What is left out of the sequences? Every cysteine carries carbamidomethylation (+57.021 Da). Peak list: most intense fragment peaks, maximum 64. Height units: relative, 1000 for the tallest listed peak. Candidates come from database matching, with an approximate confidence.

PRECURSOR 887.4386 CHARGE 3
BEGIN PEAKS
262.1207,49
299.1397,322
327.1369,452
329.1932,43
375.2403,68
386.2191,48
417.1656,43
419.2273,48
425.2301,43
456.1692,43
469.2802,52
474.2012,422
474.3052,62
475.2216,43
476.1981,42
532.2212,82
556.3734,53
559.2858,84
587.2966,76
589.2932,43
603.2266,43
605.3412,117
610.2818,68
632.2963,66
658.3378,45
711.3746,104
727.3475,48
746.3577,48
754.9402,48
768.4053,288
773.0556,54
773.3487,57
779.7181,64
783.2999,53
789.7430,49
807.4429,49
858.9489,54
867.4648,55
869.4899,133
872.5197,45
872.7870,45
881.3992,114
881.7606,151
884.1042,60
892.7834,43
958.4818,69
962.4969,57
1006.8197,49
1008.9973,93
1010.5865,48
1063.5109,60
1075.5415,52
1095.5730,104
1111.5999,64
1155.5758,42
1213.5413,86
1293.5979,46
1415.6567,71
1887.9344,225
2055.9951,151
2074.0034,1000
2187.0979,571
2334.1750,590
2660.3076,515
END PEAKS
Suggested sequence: YYFVGETVKDFNTDIVYMVLSR at M+1
Reliability: 55%
Other candidates: YYFVGETVKDFN[Deamidated]TDIVYMVLSR (confidence 30%)
Precursor neutral mass: 2659.294 Da (M+1 peak)
Matched peaks under the best match:
  327.1369 b2
  474.2012 b3
  299.1397 a2
  768.4053 y6
  605.3412 y5
  1095.5730 y9
  375.2403 y3
  474.3052 y4
  867.4648 y7
  425.2301 y7-H2O^2

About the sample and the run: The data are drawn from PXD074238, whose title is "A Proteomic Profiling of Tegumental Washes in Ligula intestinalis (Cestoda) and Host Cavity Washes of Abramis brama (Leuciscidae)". Peptides were generated by digestion with trypsin. Run on timsTOF Pro.